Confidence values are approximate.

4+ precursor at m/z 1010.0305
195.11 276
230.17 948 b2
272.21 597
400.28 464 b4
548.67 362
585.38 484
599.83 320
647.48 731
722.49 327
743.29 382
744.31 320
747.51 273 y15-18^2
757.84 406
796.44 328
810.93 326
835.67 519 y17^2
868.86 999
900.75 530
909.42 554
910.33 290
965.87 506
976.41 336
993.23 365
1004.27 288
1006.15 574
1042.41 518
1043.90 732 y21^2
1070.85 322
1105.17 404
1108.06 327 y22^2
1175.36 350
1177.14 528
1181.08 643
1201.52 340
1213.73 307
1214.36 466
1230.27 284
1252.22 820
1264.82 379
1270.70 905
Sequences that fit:
- TQGLVVQTREPVTLDGGAEGVLFTGELTPADGQGTPAARK, probability 0.60
Precursor neutral mass: 4036.093 Da

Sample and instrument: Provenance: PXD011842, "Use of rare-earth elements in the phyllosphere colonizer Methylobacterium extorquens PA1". The sample comes from Methylorubrum extorquens PA1. Experimental condition: strain: PA1; material: bacterial cells. The protein sample was treated with trypsin for digestion. The peptide ions were fragmented by HCD; the mass spectrometer was Orbitrap Fusion. Fragment m/z values are accurate only to about 0.5.